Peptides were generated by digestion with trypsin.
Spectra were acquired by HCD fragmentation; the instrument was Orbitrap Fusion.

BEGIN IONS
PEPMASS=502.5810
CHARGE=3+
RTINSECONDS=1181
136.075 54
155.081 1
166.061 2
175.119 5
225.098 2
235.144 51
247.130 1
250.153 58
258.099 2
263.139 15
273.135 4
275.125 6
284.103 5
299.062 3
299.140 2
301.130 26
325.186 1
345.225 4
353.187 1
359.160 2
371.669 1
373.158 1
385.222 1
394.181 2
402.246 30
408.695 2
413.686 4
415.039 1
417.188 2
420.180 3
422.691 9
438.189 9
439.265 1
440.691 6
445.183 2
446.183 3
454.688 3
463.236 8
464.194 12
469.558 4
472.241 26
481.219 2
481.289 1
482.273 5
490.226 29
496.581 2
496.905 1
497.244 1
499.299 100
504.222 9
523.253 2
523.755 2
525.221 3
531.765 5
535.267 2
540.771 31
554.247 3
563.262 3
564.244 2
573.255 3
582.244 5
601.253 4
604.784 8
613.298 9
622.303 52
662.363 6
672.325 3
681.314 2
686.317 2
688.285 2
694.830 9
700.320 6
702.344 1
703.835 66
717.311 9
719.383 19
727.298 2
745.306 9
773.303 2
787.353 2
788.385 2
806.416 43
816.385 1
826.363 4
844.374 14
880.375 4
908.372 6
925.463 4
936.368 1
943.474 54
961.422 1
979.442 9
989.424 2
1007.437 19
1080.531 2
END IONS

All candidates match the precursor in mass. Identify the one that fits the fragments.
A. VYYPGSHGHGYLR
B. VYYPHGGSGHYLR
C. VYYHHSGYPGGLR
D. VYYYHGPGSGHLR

The answer is C. b and y ions matched in the spectrum: 7 for A, 7 for B, 23 for C and 6 for D.

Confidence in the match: 0.99
Peak labels:
136.075 → imm Y
155.081 → internal PG
175.119 → y1
225.098 → internal HS
235.144 → a2
247.130 → internal HH-CO
250.153 → y5^2+
263.139 → b2
273.135 → internal YH-CO
275.125 → internal HH
301.130 → internal YH
325.186 → internal PGGL
345.225 → y3
385.222 → y4-NH3
394.181 → b6^2+
402.246 → y4
413.686 → b7-H2O^2+
422.691 → b7^2+
438.189 → internal YHH
445.183 → internal HSGY
463.236 → y9-H2O^2+
464.194 → internal YYH
469.558 → y12^3+
472.241 → y9^2+
482.273 → y5-NH3
496.581 → parent-H2O^3+
496.905 → parent-NH3^3+
499.299 → y5
504.222 → b8^2+
525.221 → internal YHHS
531.765 → y10-H2O^2+
535.267 → a4
540.771 → y10^2+
563.262 → b4
601.253 → internal YYHH
613.298 → y11-H2O^2+
622.303 → y11^2+
662.363 → y6
672.325 → a5
694.830 → y12-H2O^2+
700.320 → b5
703.835 → y12^2+
719.383 → y7
787.353 → b6
806.416 → y8
816.385 → a7
826.363 → b7-H2O
844.374 → b7
925.463 → y9-H2O
943.474 → y9
979.442 → a8
989.424 → b8-H2O
1007.437 → b8
1080.531 → y10